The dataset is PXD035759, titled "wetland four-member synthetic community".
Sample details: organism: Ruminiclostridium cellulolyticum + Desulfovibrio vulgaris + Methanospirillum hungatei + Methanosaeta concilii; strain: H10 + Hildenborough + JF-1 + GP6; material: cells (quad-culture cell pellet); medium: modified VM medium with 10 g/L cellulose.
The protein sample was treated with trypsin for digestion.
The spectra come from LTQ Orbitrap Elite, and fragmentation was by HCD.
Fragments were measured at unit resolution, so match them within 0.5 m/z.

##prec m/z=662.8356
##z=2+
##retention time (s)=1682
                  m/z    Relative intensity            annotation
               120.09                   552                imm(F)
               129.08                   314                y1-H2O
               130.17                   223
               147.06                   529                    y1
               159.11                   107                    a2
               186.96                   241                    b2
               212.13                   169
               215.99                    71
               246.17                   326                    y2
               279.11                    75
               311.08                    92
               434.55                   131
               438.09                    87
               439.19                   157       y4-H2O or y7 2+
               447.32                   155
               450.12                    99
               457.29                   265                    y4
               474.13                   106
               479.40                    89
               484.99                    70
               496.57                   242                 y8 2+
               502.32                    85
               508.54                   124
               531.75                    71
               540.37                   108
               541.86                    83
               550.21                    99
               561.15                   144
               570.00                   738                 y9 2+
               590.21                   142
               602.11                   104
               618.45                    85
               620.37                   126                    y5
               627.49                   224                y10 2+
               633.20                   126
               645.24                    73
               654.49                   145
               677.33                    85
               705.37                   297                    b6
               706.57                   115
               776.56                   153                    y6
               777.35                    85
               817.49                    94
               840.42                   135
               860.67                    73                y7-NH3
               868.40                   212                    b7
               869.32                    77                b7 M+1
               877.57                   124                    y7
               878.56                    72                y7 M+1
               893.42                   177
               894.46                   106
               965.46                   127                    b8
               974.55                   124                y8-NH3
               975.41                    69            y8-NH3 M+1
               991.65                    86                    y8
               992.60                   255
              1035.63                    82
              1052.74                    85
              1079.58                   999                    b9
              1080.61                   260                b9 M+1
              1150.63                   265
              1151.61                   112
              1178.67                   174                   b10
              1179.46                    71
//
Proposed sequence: ADFNTRYPNVK
Probability: 99%
Next best: n/a
Mods: none | Formula: C59H89N17O18 | Calculated mass: 1323.6571 Da | Precursor mass error: -0.4 ppm | Explained intensity: 60% | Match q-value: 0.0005 | Organism: Ruminiclostridium cellulolyticum | Measured neutral mass: 1323.657 Da | Cleavage: one end was not made by the enzyme